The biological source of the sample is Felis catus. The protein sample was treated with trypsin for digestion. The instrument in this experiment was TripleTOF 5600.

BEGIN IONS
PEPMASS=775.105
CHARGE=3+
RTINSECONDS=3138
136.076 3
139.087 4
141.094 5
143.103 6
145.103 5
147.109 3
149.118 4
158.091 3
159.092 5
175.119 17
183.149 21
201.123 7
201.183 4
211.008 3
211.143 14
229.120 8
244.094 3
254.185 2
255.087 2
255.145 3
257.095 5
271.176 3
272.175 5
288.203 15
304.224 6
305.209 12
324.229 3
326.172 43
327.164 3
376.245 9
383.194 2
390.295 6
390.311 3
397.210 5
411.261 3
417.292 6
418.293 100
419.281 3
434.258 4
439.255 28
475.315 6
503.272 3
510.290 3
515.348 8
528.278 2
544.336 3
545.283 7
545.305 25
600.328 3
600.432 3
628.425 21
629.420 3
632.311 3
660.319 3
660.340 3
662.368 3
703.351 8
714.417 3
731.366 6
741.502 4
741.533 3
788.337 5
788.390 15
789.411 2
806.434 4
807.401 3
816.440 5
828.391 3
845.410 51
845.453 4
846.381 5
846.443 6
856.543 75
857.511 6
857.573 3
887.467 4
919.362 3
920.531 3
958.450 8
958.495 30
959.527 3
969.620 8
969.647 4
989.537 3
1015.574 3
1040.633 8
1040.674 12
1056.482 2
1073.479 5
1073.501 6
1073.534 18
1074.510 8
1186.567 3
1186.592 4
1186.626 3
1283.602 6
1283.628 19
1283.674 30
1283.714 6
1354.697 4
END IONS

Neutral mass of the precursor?
2322.293 Da; that is (m/z − 1.00728) times 3.

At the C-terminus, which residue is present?
The residue is arginine (R).

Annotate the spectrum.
{"175.119": "y1", "288.203": "y2", "545.305": "y4", "660.340": "y5", "731.366": "y6", "788.390": "y7", "845.410": "y8", "958.495": "y9", "1073.534": "y10", "1186.592": "y11", "1283.674": "y12", "1354.697": "y13", "418.293": "b1", "515.348": "b2", "628.425": "b3", "856.543": "b5", "969.620": "b6", "1040.674": "b7", "158.091": "y1-NH3", "271.176": "y2-NH3", "528.278": "y4-NH3", "828.391": "y8-NH3", "1056.482": "y10-NH3", "390.295": "a1", "600.432": "a3", "183.149": "PI-CO internal", "201.123": "LD-CO internal", "211.143": "PI internal", "229.120": "LD internal", "244.094": "DQ internal", "324.229": "PIL internal", "326.172": "PLD internal", "397.210": "DIAP internal", "439.255": "PILD internal"}

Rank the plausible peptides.
[+304.2054]-LPILDIAPLDIGGADQEIR
Reliability: almost certain

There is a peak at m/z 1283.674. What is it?
The signal at m/z 1283.674 corresponds to y12, namely the last 12 residues (PLDIGGADQEIR), charge 1+.